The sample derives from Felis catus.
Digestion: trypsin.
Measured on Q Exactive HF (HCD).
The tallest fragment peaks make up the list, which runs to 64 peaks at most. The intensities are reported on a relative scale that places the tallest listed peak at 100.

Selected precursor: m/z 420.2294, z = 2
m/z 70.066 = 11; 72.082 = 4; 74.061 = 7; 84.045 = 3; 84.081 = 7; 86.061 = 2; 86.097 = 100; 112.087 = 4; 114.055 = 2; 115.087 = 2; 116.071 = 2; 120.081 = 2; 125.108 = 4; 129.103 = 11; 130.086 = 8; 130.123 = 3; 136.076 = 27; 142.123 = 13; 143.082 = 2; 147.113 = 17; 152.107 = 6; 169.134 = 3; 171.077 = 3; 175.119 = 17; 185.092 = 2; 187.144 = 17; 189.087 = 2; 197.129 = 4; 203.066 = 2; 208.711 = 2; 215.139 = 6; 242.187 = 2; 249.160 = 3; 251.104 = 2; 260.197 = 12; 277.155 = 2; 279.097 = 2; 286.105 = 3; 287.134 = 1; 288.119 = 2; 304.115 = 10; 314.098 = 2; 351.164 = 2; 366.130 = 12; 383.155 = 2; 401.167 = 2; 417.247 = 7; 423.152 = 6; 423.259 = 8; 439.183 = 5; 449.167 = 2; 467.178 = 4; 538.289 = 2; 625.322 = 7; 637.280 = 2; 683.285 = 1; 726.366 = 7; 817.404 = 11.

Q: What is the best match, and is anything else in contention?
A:
1) LTSDYLK	0.99

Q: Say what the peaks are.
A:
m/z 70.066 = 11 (unassigned); 72.082 = 4 (unassigned); 74.061 = 7 (T immonium); 84.045 = 3 (unassigned); 84.081 = 7 (K-NH3 immonium); 86.061 = 2 (unassigned); 86.097 = 100 (L/I immonium); 112.087 = 4 (unassigned); 114.055 = 2 (unassigned); 115.087 = 2 (unassigned); 116.071 = 2 (unassigned); 120.081 = 2 (unassigned); 125.108 = 4 (unassigned); 129.103 = 11 (y1-H2O); 130.086 = 8 (y1-NH3); 130.123 = 3 (unassigned); 136.076 = 27 (Y immonium); 142.123 = 13 (unassigned); 143.082 = 2 (unassigned); 147.113 = 17 (y1); 152.107 = 6 (unassigned); 169.134 = 3 (unassigned); 171.077 = 3 (int(TS-H2O)); 175.119 = 17 (unassigned); 185.092 = 2 (unassigned); 187.144 = 17 (a2); 189.087 = 2 (int(TS)); 197.129 = 4 (b2-H2O); 203.066 = 2 (int(SD)); 208.711 = 2 (unassigned); 215.139 = 6 (b2); 242.187 = 2 (y2-H2O); 249.160 = 3 (int(YL-CO)); 251.104 = 2 (int(DY-CO)); 260.197 = 12 (y2); 277.155 = 2 (int(YL)); 279.097 = 2 (int(DY)); 286.105 = 3 (int(TSD-H2O)); 287.134 = 1 (unassigned); 288.119 = 2 (unassigned); 304.115 = 10 (int(TSD)); 314.098 = 2 (unassigned); 351.164 = 2 (unassigned); 366.130 = 12 (int(SDY)); 383.155 = 2 (unassigned); 401.167 = 2 (unassigned); 417.247 = 7 (unassigned); 423.152 = 6 (unassigned); 423.259 = 8 (y3); 439.183 = 5 (unassigned); 449.167 = 2 (unassigned); 467.178 = 4 (int(TSDY)); 538.289 = 2 (y4); 625.322 = 7 (y5); 637.280 = 2 (unassigned); 683.285 = 1 (unassigned); 726.366 = 7 (y6); 817.404 = 11 (unassigned).

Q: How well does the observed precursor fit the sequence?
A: Theory gives m/z 420.2291; the error is then +0.7 ppm.

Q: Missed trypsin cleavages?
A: No missed sites.